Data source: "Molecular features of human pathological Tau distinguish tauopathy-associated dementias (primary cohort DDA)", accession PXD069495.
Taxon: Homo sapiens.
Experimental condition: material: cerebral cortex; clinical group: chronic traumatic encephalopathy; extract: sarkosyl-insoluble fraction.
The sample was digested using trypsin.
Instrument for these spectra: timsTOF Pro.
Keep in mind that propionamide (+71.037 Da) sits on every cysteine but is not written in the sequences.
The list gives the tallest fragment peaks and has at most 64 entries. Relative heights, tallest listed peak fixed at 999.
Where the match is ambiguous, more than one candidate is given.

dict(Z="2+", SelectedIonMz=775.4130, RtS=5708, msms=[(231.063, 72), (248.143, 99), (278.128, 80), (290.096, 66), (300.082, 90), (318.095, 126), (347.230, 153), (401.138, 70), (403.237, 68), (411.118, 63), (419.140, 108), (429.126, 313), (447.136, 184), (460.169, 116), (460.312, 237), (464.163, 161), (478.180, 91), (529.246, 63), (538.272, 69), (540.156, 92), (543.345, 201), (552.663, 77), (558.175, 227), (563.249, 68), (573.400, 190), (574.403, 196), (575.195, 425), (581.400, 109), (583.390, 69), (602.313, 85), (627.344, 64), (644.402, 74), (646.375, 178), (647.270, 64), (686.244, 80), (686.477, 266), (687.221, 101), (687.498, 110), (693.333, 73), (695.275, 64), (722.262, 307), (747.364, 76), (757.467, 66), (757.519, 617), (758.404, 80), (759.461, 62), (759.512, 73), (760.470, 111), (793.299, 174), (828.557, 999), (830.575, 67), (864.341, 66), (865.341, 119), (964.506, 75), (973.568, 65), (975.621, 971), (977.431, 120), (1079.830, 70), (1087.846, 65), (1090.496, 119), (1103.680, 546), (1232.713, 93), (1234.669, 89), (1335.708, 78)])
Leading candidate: N[Deamidated]DSEQFAALLLVTK
Chance of being right: 0.98
Other contenders: -
Mass error: +5.1 ppm | Cleavages seen: 10 of 13 | Source protein: Neurochondrin (NCDN, Q9UBB6) | Residues: 48-61 | Neutral mass: 1548.811 Da
Fragment matches: 347.23 y3; 460.31 y4; 573.40 y5; 686.48 y6; 757.52 y7; 828.56 y8; 975.62 y9; 1103.68 y10; 1232.71 y11; 231.06 b2; 318.10 b3; 447.14 b4; 575.20 b5; 722.26 b6; 793.30 b7; 864.34 b8; 977.43 b9; 1090.50 b10; 543.35 y10-H2O²⁺; 300.08 b3-H2O; 429.13 b4-H2O; 558.18 b5-NH3; 290.10 a3; 419.14 a4; 403.24 internal FAAL; 460.17 internal DSEQ